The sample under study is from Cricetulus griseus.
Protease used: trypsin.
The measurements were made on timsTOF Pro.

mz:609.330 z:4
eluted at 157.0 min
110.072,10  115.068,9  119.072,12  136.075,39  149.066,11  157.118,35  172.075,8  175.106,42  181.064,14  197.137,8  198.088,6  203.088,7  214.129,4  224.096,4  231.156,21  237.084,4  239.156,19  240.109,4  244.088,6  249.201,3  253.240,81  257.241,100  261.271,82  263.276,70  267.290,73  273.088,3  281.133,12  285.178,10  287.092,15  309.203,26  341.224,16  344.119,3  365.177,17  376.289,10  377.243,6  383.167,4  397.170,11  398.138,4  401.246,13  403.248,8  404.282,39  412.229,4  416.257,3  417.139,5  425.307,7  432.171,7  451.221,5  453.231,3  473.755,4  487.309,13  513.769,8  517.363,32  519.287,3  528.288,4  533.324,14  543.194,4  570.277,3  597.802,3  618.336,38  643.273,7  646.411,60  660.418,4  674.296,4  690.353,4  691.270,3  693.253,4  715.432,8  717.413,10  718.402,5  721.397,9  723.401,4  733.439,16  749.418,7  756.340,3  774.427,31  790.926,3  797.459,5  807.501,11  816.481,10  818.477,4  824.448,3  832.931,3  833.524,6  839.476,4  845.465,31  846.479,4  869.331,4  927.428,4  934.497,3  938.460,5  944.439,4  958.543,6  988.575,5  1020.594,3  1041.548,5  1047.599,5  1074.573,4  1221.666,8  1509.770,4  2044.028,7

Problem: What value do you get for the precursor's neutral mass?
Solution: The m/z less the proton mass (1.00728), all multiplied by 4, is 2433.291 Da.

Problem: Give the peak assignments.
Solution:
y3 +LQR	416.257
y5 +MA	618.336
y6 +V	717.413
y7 +G	774.427
y8 +A	845.465
y9 +L	958.543
b1 +[TMTpro]-V	404.282
b2 +I	517.363
b3 +E	646.411
b4 +S	733.439
y10-H2O(2+)	528.288
b4-H2O	715.432
b5-H2O	816.481
a1	376.289
internal STQD	432.171

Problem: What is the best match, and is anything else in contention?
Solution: [TMTpro]-VIESTQDLGNDLAGVMALQR - very strong

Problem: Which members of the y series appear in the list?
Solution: y3, y5, y6, y7, y8 and y9.